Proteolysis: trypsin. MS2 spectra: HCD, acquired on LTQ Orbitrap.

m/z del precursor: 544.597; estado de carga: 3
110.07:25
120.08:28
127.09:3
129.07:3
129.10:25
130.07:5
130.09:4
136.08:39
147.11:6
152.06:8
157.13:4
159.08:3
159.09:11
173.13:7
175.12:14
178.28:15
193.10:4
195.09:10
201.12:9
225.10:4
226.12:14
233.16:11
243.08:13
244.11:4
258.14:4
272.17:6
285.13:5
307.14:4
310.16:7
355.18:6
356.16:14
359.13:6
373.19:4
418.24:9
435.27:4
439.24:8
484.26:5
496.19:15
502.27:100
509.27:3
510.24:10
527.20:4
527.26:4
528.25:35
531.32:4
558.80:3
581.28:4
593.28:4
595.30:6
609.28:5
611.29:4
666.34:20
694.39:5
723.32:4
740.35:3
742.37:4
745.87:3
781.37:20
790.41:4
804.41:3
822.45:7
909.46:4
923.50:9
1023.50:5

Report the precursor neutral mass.
The expression (m/z − 1.00728) × 3 evaluates to 1630.769 Da.

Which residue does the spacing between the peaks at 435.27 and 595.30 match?
The distance between the peaks is 160.03, which fits the residue mass of cysteine (C) with carbamidomethylation, 160.03.

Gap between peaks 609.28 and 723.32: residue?
Gap: 114.04 | Match: asparagine (N) | Residue mass: 114.04

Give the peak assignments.
- immonium F, 120.08
- immonium H, 110.07
- y6, 781.37
- y5, 666.34
- b4, 496.19
- y1, 175.12
- immonium W, 159.09
- b9-H2O 2+, 510.24
- b2, 195.09
- y3-NH3, 418.24
- internal GWD, 359.13
- y4, 595.30
- b5, 609.28
- y8, 1023.50
- a5, 581.28
- b6, 723.32
- y7, 909.46
- y3, 435.27

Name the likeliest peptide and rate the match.
HGWDINKDAC[+57.0215]LFR
Estimated probability: 0.99
Alternative assignments: -

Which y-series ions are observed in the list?
y1, y3, y4, y5, y6, y7 and y8.

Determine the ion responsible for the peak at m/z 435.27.
Identity of m/z 435.27: y3 - the last 3 residues (LFR), charge 1+.

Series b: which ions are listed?
b2, b4, b5 and b6.

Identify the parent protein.
Interferon regulatory factor 1 (Irf1, P15314), residues 44 to 56.